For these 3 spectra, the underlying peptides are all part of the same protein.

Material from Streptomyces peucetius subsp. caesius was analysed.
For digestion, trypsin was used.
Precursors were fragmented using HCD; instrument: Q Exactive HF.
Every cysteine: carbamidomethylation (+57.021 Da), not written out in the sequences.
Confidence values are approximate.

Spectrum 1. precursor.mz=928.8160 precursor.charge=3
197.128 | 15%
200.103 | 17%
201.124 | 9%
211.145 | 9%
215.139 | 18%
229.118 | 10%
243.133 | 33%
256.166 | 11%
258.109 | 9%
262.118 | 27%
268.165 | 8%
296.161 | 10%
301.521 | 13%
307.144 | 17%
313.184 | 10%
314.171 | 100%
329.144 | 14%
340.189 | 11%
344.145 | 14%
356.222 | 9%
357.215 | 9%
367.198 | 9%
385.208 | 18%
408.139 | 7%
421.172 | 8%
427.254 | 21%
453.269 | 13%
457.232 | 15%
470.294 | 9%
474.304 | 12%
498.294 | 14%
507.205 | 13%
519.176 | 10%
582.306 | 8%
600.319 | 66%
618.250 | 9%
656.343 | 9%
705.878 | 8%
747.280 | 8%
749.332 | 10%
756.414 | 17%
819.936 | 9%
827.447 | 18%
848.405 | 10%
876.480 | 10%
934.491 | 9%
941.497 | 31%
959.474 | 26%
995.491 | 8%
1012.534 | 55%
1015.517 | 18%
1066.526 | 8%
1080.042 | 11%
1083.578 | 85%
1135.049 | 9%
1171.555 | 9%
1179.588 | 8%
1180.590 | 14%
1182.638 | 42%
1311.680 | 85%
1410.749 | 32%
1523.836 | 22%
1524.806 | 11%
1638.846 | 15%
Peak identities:
ion	m/z
y2	307.144
y5	600.319
y6	756.414
y7	827.447
y8	941.497
y9	1012.534
y10	1083.578
y11	1182.638
y12	1311.680
y12 2+	656.343
y13	1410.749
y13 2+	705.878
y14	1523.836
y15	1638.846
y15 2+	819.936
y16 2+	876.480
y18 2+	1015.517
y19 2+	1080.042
y21 2+	1179.588
b3	314.171
b4	427.254
b5	498.294
b3-H2O	296.161
a5	470.294
int(PV)	197.128
int(AQ)	200.103
int(DL-CO)	201.124
int(LE-CO)	215.139
int(DL)	229.118
int(LE)	243.133
int(QE)	258.109
int(LAQ)	313.184
int(AQE)	329.144
int(DLD)	344.145
int(EYD)	408.139
int(QEY)	421.172
int(DLDL)	457.232
int(YDLD)	507.205
Proposed peptide: ALELAQEYDLDLVEVAANARPPVCK (very strong, 99%)

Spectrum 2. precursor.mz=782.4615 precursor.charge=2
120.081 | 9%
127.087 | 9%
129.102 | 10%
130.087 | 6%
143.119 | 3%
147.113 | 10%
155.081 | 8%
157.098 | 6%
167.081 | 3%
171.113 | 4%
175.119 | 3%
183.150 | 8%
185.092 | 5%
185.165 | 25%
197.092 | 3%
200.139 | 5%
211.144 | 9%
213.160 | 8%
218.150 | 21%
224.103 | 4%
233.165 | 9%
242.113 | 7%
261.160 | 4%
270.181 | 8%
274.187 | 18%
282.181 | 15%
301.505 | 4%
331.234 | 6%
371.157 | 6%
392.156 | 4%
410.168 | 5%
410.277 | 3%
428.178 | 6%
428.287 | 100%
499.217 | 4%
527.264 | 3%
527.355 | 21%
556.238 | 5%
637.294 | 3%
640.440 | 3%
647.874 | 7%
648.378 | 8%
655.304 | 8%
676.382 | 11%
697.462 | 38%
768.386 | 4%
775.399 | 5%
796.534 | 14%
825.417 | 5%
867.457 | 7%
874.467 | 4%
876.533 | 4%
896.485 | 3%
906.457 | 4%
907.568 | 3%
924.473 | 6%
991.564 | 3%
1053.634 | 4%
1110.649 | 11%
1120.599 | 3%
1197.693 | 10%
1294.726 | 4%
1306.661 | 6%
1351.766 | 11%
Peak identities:
ion	m/z
y1	147.113
y2	218.150
y3	331.234
y4	428.287
y5	527.355
y6	640.440
y7	697.462
y8	796.534
y10	1053.634
y11	1110.649
y12	1197.693
y13	1294.726
y13 2+	647.874
y14	1351.766
y14 2+	676.382
b2	213.160
b3	270.181
b8	768.386
b9	867.457
b10	924.473
y1-H2O	129.102
y1-NH3	130.087
y2-H2O	200.139
y4-H2O	410.277
y9-NH3	907.568
b10-H2O	906.457
a2	185.165
a10	896.485
int(GP-CO)	127.087
int(GI-CO)	143.119
int(GP)	155.081
int(VG)	157.098
int(PS-H2O)	167.081
int(GI)	171.113
int(PL-CO)	183.150
int(PS)	185.092
int(PL)	211.144
int(GPS-H2O)	224.103
int(GPS)	242.113
int(PLA)	282.181
int(PSGE)	371.157
int(PSGEQ)	499.217
y13 2+ isotope	648.378
Proposed peptide: LVGPSGEQVGIVPLAK (very strong, 99%)

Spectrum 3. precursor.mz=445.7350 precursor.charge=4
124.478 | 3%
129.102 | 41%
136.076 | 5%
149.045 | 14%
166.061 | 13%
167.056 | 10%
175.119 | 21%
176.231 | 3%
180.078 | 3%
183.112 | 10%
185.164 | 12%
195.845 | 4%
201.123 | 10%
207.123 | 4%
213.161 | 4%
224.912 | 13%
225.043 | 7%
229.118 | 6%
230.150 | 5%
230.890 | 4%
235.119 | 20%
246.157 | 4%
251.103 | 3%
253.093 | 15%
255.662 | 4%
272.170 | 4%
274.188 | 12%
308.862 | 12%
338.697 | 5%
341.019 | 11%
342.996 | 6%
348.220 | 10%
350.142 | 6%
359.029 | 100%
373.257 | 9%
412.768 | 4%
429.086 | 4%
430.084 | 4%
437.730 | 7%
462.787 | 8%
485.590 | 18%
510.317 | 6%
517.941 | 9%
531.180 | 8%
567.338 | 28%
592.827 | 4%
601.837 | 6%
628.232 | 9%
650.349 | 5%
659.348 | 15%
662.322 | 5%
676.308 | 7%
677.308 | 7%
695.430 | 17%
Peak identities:
ion	m/z
y1	175.119
y2	274.188
y3	373.257
y4	510.317
y4 2+	255.662
y5	567.338
y6	695.430
y6 2+	348.220
y8 2+	462.787
y8 3+	308.862
y10 2+	601.837
y11 2+	659.348
y12 3+	485.590
y13 3+	517.941
b2	229.118
y10-H2O 2+	592.827
y11-H2O 2+	650.349
a2	201.123
immonium Y	136.076
Proposed peptide: IDPHDYDTKKGHVVR (very strong, 99%)

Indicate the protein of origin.
Translation initiation factor IF-3 (infC, A0ABY6I2H1).

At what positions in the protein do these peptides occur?
LVGPSGEQVGIVPLAK (41-56), ALELAQEYDLDLVEVAANARPPVCK (57-81), IDPHDYDTKKGHVVR (117-131).

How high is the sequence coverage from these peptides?
The peptides cover 56 of the 232 residues, i.e. 24%.